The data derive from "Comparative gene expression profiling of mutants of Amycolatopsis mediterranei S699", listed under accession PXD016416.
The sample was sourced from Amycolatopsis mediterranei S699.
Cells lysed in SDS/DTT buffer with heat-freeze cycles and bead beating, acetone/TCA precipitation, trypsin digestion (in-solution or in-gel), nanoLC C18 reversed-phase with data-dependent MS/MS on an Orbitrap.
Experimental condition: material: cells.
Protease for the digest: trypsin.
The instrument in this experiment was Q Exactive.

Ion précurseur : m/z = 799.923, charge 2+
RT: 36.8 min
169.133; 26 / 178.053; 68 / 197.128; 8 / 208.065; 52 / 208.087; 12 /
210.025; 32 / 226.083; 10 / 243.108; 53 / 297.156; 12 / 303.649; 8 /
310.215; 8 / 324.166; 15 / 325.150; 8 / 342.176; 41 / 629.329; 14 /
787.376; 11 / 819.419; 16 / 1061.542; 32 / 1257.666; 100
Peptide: QNVPVLEGTSAEGVAK (confidence 90%)
Formula: C68H115N19O25
Calculated monoisotopic mass: 1597.8312 Da
Share of listed intensity explained: 59%
Bonds covered: 4 of 15
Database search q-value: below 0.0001
Taxon: Amycolatopsis mediterranei
Peak identities:
| m/z | ion |
|---|---|
| 819.42 | y_9 |
| 1061.54 | y_11 |
| 1257.67 | y_13 |
| 243.11 | b_2 |
| 342.18 | b_3 |
| 226.08 | b_2-NH3 |
| 324.17 | b_3-H2O |
| 325.15 | b_3-NH3 |
| 169.13 | internal VP-CO |
| 197.13 | internal VP |